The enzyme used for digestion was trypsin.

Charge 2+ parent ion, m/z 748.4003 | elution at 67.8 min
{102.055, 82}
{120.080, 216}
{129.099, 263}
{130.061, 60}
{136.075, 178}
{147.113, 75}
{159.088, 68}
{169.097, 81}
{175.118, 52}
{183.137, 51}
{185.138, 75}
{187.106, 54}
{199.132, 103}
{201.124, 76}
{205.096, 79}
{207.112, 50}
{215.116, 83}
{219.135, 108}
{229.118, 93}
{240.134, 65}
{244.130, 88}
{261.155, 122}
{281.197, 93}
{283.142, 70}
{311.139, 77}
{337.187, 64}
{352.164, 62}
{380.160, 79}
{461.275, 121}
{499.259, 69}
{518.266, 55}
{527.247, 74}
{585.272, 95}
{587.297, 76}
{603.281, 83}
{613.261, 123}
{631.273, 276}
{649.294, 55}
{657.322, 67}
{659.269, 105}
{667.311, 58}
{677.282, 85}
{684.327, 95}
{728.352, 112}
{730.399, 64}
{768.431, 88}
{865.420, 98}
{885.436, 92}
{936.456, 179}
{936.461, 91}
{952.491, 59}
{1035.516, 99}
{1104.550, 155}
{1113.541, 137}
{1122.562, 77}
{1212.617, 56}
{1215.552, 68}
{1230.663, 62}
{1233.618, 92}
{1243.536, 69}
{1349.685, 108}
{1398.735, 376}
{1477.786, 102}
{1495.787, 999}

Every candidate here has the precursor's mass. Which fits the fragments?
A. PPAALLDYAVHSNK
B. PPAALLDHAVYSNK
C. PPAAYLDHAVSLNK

Candidate C: PPAAYLDHAVSLNK. The b and y ions that match come to 6 for A, 6 for B and 12 for C.

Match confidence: 99%
Ion assignments: 136.075 is immonium Y; 147.113 is y1; 240.134 is internal PAA; 244.130 is y2-NH3; 261.155 is y2; 337.187 is b4; 461.275 is y4; 518.266 is b10++; 768.431 is y7; 865.420 is b8; 936.456 is b9; 1035.516 is b10; 1104.550 is b11-H2O; 1122.562 is b11; 1349.685 is b13; 1398.735 is y13; 1495.787 is p